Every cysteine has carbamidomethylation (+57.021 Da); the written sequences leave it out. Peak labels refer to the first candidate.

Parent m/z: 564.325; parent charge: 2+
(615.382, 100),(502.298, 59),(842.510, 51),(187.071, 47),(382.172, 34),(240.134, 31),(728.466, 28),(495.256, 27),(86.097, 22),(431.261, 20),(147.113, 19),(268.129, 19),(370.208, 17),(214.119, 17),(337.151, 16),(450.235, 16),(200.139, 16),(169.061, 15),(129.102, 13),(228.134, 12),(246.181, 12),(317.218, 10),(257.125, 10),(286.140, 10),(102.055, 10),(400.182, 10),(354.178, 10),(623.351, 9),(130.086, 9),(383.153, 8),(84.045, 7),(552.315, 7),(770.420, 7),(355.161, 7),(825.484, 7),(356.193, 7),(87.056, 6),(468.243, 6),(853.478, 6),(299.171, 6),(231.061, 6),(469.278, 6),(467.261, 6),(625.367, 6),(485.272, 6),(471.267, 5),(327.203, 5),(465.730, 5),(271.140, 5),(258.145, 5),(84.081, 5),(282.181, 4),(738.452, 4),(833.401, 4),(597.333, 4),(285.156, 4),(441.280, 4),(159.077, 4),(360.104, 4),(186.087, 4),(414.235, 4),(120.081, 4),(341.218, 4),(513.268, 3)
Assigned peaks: 147.11 = y1 +K, 246.18 = y2 +V, 317.22 = y3 +A, 431.26 = y4 +N, 502.30 = y5 +A, 615.38 = y6 +L, 728.47 = y7 +I, 842.51 = y8 +N, 187.07 = b2 +EG, 286.14 = b3 +V, 400.18 = b4 +N, 513.27 = b5 +I, 129.10 = y1-H2O, 130.09 = y1-NH3, 414.24 = y4-NH3, 485.27 = y5-NH3, 825.48 = y8-NH3, 169.06 = b2-H2O, 268.13 = b3-H2O, 382.17 = b4-H2O, 383.15 = b4-NH3, 495.26 = b5-H2O, 102.06 = a1, 159.08 = a2, 258.15 = a3, 186.09 = internal-AN, 200.14 = internal-NI-CO, 214.12 = internal-VN, 228.13 = internal-NI, 257.13 = internal-ANA, 271.14 = internal-GVN, 285.16 = internal-NAV, 299.17 = internal-LAN, 327.20 = internal-VNI, 341.22 = internal-NIL, 356.19 = internal-ANAV, 370.21 = internal-LANA, 84.05 = imm(E-H2O), 84.08 = imm(K-NH3), 86.10 = imm(L/I), 87.06 = imm(N)
Call: EGVNILANAVK, probability 0.99
Mods: none | Molecular formula: C49H86N14O16 | Calculated mass: 1126.6346 Da | Explained intensity: 79% | Cleavages seen: 9 of 10 | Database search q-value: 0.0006 | From protein: Chaperonin GroEL (groEL, Q0KDR7) | Position in protein: 18-28 | Stretches of unproven order: E1-G2

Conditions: The sample was taken from Cupriavidus necator H16. Conditions of this sample: strain: H16 (DSM 428); genome: GCA_000009285.2; material: whole cells; setting: chemostat steady state; medium: minimal medium, ammonium limitation (fructose carbon source); dilution rate: 0.20 per hour. Digestion protease: trypsin. The measurements used Q Exactive HF as the mass spectrometer and HCD for fragmentation.